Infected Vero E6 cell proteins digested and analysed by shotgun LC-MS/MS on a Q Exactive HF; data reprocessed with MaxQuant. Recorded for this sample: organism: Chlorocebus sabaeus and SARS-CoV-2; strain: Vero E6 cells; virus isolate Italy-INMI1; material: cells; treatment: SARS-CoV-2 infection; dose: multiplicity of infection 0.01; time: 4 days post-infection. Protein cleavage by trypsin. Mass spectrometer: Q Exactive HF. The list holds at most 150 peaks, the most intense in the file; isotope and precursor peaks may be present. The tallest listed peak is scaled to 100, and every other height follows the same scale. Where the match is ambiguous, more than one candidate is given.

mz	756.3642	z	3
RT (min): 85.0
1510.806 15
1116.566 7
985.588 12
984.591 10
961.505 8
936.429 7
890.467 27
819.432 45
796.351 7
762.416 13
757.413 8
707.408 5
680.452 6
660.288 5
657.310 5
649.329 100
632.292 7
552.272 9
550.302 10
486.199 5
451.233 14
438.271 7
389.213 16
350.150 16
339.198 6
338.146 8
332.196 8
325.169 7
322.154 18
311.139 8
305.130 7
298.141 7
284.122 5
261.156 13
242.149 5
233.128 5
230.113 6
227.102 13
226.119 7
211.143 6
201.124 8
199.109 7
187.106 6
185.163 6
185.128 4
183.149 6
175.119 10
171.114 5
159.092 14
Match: WYFYYLGTGPEAGLPYGANK [0.99]
Molecular formula: C111H147N23O29
Precursor mass error: -1.2 ppm
Matched intensity: 65%
Precursor neutral mass: 2266.071 Da
Residues the ladder does not order: W1-Y2, F3-Y4, Y5-L6, G7-G9, P10-E11, N19-K20
Ion assignments: y_2 at 261.156; y_3 at 332.196; y_4 at 389.213; y_5 at 552.272; y_6 at 649.329; y_6++ at 325.169; y_7 at 762.416; y_8 at 819.432; y_9 at 890.467; y_11 at 1116.566; b_2 at 350.150; b_4 at 660.288; b_6 at 936.429; a_2 at 322.154; internal LG at 171.114; internal LP-CO at 183.149; internal PE-CO at 199.109; internal LP at 211.143; internal PE at 227.102; internal AGL at 242.149; internal GPE at 284.122; internal PEA at 298.141; internal YF at 311.139; W immonium at 159.092